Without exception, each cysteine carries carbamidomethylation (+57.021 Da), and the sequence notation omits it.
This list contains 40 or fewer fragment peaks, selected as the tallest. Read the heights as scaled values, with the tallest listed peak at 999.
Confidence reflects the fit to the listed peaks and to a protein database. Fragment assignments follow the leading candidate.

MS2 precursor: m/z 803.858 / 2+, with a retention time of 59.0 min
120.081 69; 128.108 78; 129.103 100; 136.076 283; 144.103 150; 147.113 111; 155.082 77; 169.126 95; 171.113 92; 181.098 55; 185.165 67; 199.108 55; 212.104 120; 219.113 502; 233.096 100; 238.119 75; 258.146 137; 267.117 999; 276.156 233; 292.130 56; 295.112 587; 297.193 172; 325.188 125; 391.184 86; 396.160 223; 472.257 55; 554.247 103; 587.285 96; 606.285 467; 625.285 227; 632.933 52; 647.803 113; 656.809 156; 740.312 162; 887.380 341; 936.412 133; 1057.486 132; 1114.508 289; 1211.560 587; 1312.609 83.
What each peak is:
147.113 y1 +K
276.156 y2 +E
391.184 y3 +D
554.247 y4 +Y
625.285 y5 +A
740.312 y6 +D
887.380 y7 +F
1057.486 y9 +GI
1114.508 y10 +G
1211.560 y11 +P
606.285 y11(2+)
1312.609 y12 +T
656.809 y12(2+)
295.112 b2 +YM
396.160 b3 +T
129.103 y1-H2O
258.146 y2-H2O
647.803 y12-H2O(2+)
267.117 a2
155.082 PG internal
171.113 GI internal
181.098 TP-H2O internal
199.108 TP internal
212.104 PGG internal
233.096 MT internal
325.188 PGGI internal
472.257 PGGIF internal
587.285 PGGIFD internal
120.081 imm(F)
136.076 imm(Y)
Top candidate: YMTPGGIFDAYDEK
Certainty: very high, 99%
Formula: C73H103N15O24S | Backbone bonds with an ion: 11 of 13 | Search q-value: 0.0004 | Precursor neutral mass: 1605.701 Da | Stretches of unproven order: Y1-M2, G6-I7

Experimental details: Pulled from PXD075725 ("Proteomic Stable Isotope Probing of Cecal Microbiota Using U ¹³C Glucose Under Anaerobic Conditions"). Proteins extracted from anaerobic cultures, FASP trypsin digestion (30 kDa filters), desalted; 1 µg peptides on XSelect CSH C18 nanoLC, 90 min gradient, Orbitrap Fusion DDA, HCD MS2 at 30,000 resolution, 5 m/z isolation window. Recorded for this sample: organism: mouse cecal microbiota; treatment: 100% U-13C glucose labelling; medium: deoxygenated M9 medium with 0.3 g/L sodium thioglycolate; setting: anaerobic incubation. Proteins were digested with trypsin. Which instrument and fragmentation? Orbitrap Fusion Lumos and HCD.